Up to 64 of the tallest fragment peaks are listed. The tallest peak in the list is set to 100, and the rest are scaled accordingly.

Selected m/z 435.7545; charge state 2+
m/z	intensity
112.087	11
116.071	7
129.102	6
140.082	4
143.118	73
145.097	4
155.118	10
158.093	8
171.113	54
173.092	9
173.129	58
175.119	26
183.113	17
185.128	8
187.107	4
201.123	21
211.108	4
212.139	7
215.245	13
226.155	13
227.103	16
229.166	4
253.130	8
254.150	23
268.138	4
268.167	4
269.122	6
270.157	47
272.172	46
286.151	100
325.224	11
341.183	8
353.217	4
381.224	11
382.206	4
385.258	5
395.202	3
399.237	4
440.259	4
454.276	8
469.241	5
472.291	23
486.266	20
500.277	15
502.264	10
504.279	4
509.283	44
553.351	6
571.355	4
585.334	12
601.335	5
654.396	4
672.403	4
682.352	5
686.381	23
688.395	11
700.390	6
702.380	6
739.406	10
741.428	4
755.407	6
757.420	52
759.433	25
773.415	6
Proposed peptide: LTAVDVPR (confidence 0.85)
Modifications: none; Precursor mass error: -3.0 ppm; Matched intensity: 21%; Bond coverage: 6 of 7; Observed mass: 869.494 Da
Ions assigned:
mz,ion
757.420,y7
272.172,y2
175.119,y1
486.266,y4
500.277,b5
585.334,y5
112.087,imm. R-17
739.406,y7-18
158.093,y1-17
469.241,y4-17
268.167,b3-18

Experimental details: Digestion was done with trypsin. Instrument = Q Exactive HF.